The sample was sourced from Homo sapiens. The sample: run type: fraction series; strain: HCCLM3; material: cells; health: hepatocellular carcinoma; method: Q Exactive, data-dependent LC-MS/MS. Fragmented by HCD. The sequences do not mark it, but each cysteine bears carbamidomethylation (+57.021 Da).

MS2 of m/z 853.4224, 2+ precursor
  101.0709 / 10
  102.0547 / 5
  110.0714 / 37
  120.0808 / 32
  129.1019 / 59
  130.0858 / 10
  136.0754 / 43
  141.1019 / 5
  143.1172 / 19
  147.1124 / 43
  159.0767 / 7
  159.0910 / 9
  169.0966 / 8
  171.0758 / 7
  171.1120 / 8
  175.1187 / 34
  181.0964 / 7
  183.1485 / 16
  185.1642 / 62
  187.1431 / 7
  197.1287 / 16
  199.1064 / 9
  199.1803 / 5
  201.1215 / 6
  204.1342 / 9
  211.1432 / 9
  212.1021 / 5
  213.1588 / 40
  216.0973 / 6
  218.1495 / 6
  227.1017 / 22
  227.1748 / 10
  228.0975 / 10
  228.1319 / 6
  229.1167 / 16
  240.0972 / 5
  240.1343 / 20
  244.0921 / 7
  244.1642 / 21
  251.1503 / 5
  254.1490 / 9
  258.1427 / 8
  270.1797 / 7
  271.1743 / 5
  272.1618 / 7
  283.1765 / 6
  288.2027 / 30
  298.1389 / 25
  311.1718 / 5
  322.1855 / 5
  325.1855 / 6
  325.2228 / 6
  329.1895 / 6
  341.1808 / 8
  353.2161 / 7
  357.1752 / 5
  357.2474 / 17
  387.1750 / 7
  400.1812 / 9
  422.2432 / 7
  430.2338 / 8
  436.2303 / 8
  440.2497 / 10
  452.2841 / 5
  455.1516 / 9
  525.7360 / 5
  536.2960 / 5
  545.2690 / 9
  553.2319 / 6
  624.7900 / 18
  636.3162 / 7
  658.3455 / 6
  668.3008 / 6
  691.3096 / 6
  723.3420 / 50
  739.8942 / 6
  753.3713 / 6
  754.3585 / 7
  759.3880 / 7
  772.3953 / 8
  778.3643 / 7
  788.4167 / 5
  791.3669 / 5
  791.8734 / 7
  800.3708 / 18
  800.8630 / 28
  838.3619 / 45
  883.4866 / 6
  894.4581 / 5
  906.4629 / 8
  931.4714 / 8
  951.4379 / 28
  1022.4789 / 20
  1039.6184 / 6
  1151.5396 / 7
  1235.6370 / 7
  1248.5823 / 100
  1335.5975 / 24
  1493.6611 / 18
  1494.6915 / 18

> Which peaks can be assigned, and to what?
m/z 322.1855: y2
m/z 436.2303: y3
m/z 636.3162: y5
m/z 723.3420: y6
m/z 838.3619: y7
m/z 951.4379: y8
m/z 1022.4789: y9
m/z 1151.5396: y10
m/z 1248.5823: y11
m/z 624.7900: y11^2
m/z 1335.5975: y12
m/z 668.3008: y12^2
m/z 1493.6611: y14
m/z 213.1588: b2
m/z 270.1797: b3
m/z 353.2161: b4-18
m/z 440.2497: b5-18
m/z 185.1642: a2
m/z 298.1389: internal PEA
m/z 102.0547: imm. E
m/z 120.0808: imm. F

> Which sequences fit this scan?
VLGTSPEAIDSAENRF (prob. 0.99)

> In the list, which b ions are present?
b2 and b3.

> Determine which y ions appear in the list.
y2, y3, y5, y6, y7, y8, y9, y10, y11, y12 and y14.

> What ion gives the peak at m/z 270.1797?
The annotation at m/z 270.1797 is b3, which stands for the first 3 residues (VLG), charge 1+.

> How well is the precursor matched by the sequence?
The deviation from the calculated m/z of 853.4232 is -1.0 ppm.